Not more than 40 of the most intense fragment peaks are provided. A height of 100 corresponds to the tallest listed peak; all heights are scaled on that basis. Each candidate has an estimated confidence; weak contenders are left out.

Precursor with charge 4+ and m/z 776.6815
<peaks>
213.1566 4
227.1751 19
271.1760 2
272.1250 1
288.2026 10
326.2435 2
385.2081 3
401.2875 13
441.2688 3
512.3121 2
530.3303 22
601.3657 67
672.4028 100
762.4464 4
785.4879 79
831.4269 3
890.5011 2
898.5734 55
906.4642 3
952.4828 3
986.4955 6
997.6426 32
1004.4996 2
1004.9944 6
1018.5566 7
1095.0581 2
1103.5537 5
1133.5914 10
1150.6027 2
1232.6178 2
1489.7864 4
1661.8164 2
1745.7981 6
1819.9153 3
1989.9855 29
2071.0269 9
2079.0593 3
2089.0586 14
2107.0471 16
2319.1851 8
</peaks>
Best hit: ILVDLAHQQDKEVGDGTTSVVLIAAELLR
Assignment confidence: confident
Calculated monoisotopic mass: 3102.6925 Da | Mass error: +1.4 ppm | Intensity explained: 93% | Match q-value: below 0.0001 | Protein: T-complex protein 1 subunit alpha (SMACR_01159, A0A8S8ZE46) | Position in protein: 74-102 | Measured neutral mass: 3102.697 Da
Peak assignments: b2 (227.1751), y2-NH3 (271.1760), VGD internal (272.1250), y2 (288.2026), b3 (326.2435), IAAE internal (385.2081), y3 (401.2875), b4 (441.2688), y4-H2O (512.3121), y4 (530.3303), y5 (601.3657), y6 (672.4028), b7 (762.4464), y7 (785.4879), b15++ (831.4269), b8 (890.5011), y8 (898.5734), b18-NH3++ (952.4828), y9 (997.6426), b19++ (1004.4996), b9 (1018.5566), b21-NH3++ (1095.0581), b21++ (1103.5537), b10 (1133.5914), b13 (1489.7864), b15 (1661.8164), b17 (1819.9153), b19-H2O (1989.9855), a20 (2079.0593), b20-H2O (2089.0586), b20 (2107.0471), b22 (2319.1851)

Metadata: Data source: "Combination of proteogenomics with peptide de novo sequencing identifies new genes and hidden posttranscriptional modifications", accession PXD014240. Taxon: Sordaria macrospora. Sample conditions: strain: R19027 (wild type); genotype: wild type; genome: PRJNA391581; material: mycelium; time: 7 days; medium: BMM liquid medium; method: trypsin digestion, pH 8. Protease: trypsin.